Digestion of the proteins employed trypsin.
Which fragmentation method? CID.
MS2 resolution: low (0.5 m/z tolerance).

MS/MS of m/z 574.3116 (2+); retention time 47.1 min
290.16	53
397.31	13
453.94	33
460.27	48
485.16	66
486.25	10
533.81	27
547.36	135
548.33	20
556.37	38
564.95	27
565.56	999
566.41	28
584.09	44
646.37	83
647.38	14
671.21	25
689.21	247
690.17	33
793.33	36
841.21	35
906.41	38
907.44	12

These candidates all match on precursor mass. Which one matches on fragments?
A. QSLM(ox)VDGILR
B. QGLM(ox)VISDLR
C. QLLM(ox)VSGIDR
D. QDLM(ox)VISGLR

Choose C, QLLM(ox)VSGIDR. Matching the b and y ions to the spectrum gives 1 for A, 0 for B, 8 for C and 0 for D.

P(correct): 0.99
Peak identities: y2 +DR at 290.16, y4 +GI at 460.27, y5 +S at 547.36, y6 +V at 646.37, y7 +M(ox) at 793.33, y8 +L at 906.41, y8^2 at 453.94, b4-NH3 at 485.16, precursor-H2O^2 at 565.56, b4-NH3 isotope at 486.25, y5 isotope at 548.33, y6 isotope at 647.38, y8 isotope at 907.44